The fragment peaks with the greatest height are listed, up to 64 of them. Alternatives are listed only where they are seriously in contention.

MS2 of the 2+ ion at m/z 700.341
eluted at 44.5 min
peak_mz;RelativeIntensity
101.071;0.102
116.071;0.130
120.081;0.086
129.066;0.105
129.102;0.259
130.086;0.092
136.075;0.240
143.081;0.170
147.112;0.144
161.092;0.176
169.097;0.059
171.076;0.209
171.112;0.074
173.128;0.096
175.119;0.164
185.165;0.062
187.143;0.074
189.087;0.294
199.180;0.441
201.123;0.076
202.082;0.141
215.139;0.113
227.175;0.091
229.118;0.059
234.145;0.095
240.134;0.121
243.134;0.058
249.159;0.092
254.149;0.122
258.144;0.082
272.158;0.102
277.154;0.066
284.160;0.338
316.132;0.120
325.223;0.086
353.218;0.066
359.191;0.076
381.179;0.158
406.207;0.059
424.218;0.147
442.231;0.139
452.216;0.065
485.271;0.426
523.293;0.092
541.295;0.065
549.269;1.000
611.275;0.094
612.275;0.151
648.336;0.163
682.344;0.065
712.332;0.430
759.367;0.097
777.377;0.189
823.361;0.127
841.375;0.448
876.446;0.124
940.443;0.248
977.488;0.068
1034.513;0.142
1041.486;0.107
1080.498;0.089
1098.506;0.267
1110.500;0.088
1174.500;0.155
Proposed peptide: STLGTVEYPAM[+15.9949]SK
Confidence: 0.99
Formula: C60H98N14O22S | Share of listed intensity explained: 72% | Observed mass: 1398.667 Da
Peak annotations: 147.112 = y1 | 234.145 = y2 | 381.179 = y3 | 452.216 = y4 | 549.269 = y5 | 712.332 = y6 | 841.375 = y7 | 940.443 = y8 | 1041.486 = y9 | 1098.506 = y10 | 189.087 = b2 | 359.191 = b4 | 129.102 = y1-H2O | 130.086 = y1-NH3 | 485.271 = y5-CH4SO | 648.336 = y6-CH4SO | 777.377 = y7-CH4SO | 823.361 = y7-H2O | 876.446 = y8-CH4SO | 977.488 = y9-CH4SO | 1034.513 = y10-CH4SO | 1080.498 = y10-H2O | 171.076 = b2-H2O | 284.160 = b3-H2O | 442.231 = b5-H2O | 541.295 = b6-H2O | 161.092 = a2 | 169.097 = PA internal | 171.112 = LG internal | 173.128 = TV-CO internal | 187.143 = TL-CO internal | 201.123 = TV internal | 215.139 = TL internal | 229.118 = VE internal | 240.134 = GTV-H2O internal | 254.149 = TLG-H2O internal | 258.144 = GTV internal | 272.158 = TLG internal | 316.132 = PAM[+15.9949] internal | 136.075 = Imm-Y

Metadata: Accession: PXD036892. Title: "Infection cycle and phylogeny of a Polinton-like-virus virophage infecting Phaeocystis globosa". Proteins were proteolysed with trypsin. Fragmentation: HCD.